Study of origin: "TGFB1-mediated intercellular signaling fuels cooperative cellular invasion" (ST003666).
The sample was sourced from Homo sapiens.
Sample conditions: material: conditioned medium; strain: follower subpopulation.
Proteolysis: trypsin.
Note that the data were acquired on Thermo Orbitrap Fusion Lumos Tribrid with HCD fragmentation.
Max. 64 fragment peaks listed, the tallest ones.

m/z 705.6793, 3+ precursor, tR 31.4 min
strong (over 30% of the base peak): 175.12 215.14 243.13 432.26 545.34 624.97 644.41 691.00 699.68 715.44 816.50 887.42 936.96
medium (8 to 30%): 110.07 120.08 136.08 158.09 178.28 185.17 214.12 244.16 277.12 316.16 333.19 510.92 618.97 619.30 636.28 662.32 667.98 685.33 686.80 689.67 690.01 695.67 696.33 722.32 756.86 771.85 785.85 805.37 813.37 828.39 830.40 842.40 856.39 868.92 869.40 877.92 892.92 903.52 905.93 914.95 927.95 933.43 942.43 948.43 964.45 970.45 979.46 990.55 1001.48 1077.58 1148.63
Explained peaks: 175.12 y1, 333.19 y3, 432.26 y4, 545.34 y5, 644.41 y6, 715.44 y7, 816.50 y8, 903.52 y9, 990.55 y10, 1077.58 y11, 1148.63 y12, 830.40 y17++, 887.42 y18++, 936.96 y19++, 624.97 y19+++, 1001.48 y20++, 667.98 y20+++, 243.13 b2, 158.09 y1-NH3, 316.16 y3-NH3, 927.95 y19-H2O++, 215.14 a2, 699.68 parent-H2O+++, 214.12 int(VN)
ID: IEVNESGTVASSSTAVIVSAR plus a calcium ion in place of two protons (+37.947 Da), site not determined, probability 0.90
Protein match: Plasminogen activator inhibitor 1 (SERPINE1, P05121); Protein positions: 349-369